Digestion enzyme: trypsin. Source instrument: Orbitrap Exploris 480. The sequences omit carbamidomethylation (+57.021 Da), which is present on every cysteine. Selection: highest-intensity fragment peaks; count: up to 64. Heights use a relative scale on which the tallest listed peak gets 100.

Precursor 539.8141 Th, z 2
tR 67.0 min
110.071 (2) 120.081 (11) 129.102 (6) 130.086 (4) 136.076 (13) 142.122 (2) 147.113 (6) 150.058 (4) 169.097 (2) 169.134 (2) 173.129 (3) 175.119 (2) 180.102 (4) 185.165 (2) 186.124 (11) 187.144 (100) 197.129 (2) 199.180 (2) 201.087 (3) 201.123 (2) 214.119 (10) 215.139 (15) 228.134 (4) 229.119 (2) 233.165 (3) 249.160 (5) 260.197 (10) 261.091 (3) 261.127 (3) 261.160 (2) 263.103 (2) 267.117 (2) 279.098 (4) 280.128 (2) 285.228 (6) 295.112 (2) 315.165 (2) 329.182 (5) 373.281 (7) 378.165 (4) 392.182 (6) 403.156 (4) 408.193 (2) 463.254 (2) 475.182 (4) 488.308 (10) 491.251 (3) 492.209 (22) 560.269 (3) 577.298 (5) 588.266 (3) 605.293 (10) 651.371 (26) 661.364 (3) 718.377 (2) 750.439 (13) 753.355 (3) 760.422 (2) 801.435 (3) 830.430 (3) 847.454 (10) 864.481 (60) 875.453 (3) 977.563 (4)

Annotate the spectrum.
147.113 = y1 | 260.197 = y2 | 373.281 = y3 | 488.308 = y4 | 651.371 = y5 | 750.439 = y6 | 864.481 = y7 | 977.563 = y8 | 215.139 = b2 | 329.182 = b3 | 129.102 = y1-18 | 130.086 = y1-17 | 847.454 = y7-17 | 197.129 = b2-18 | 187.144 = a2 | 186.124 = int(NV-28) | 201.123 = int(DI-28) | 214.119 = int(NV) | 228.134 = int(LN) | 229.119 = int(DI) | 279.098 = int(YD) | 378.165 = int(VYD) | 392.182 = int(YDI) | 491.251 = int(VYDI) | 492.209 = int(NVYD) | 136.076 = immonium Y

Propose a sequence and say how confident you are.
TLNVYDILK
Assignment confidence: 0.90

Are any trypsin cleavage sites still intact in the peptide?
There are none.

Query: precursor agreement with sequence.
Theoretical m/z = 539.8108, thus error = +6.1 ppm.

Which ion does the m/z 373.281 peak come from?
The ion y3 gives the peak at m/z 373.281; it corresponds to the last 3 residues (ILK), charge 1+.

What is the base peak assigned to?
The peak at m/z 187.144 is the ion a2, which here means the first 2 residues (TL), charge 1+, minus CO.